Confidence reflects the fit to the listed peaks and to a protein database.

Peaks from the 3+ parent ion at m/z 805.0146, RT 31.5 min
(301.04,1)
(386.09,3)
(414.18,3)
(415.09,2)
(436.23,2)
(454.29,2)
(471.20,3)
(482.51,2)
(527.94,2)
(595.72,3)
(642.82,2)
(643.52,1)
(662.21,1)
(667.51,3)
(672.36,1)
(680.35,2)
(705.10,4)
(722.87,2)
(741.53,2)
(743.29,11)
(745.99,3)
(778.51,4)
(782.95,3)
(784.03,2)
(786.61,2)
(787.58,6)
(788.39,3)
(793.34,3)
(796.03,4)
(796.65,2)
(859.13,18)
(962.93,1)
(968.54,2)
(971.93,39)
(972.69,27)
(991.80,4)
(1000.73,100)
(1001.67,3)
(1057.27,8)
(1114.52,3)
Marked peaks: 595.72 y10++, 745.99 y13++ +AND, 859.13 y15++ +PE, 971.93 y17++ +PE, 1000.73 y18++ +G, 667.51 y18+++, 1057.27 y19++ +I, 743.29 y20+++ +N, 414.18 b4+, 471.20 b5+ +G, 968.54 y8-H2O+, 454.29 b5-NH3+
Match: GENIGPEPEANDM[Oxidation]GM[Oxidation]GLGWHNR
Match confidence: 0.90
Modifications: oxidation on M13 and oxidation on M15; Molecular formula: C99H149N31O36S2; Calculated monoisotopic mass: 2412.0223 Da; Precursor mass error: -0.1 ppm; Cleavages seen: 7 of 21

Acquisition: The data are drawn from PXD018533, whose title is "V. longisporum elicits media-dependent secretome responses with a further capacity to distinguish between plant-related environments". Origin (species): Verticillium longisporum. Experimental condition: strain: Vl43; material: culture supernatant (exoproteome); medium: simulated xylem medium; time: 4 days in test medium after 4 days pre-culture. Digestion: trypsin. Instrument: LTQ Orbitrap Velos (fragmentation by CID). Fragments were measured at unit resolution, so match them within 0.5 m/z.